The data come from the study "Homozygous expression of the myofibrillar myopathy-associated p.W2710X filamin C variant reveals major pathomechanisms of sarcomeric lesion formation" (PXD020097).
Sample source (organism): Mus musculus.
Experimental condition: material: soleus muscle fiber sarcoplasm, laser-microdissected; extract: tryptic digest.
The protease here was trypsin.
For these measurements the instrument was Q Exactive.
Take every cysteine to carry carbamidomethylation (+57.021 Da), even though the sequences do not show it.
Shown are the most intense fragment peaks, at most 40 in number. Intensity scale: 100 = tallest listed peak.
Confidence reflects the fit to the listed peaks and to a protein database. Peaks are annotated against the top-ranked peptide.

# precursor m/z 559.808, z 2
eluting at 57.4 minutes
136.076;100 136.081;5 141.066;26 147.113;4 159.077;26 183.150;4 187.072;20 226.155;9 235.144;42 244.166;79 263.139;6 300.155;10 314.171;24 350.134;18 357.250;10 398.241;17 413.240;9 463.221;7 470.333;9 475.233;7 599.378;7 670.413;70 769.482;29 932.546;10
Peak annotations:
136.076,imm. Y
147.113,y(1)
159.077,a(2)
187.072,b(2)
226.155,y(2)-H2O
235.144,int(YV-CO)
244.166,y(2)
263.139,int(YV)
300.155,int(VAE)
314.171,int(AEI)
350.134,b(3)
357.250,y(3)
413.240,int(VAEI)
463.221,int(EYVA)
470.333,y(4)
599.378,y(5)
670.413,y(6)
769.482,y(7)
932.546,y(8)
Ranked matches: {"GEYVAEILPK": "firm"}
Molecular formula: C52H83N11O16
Calculated mass: 1117.6019 Da
Bond coverage: 8 of 9
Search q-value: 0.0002
Precursor neutral mass: 1117.601 Da
Specificity: one end was not made by the enzyme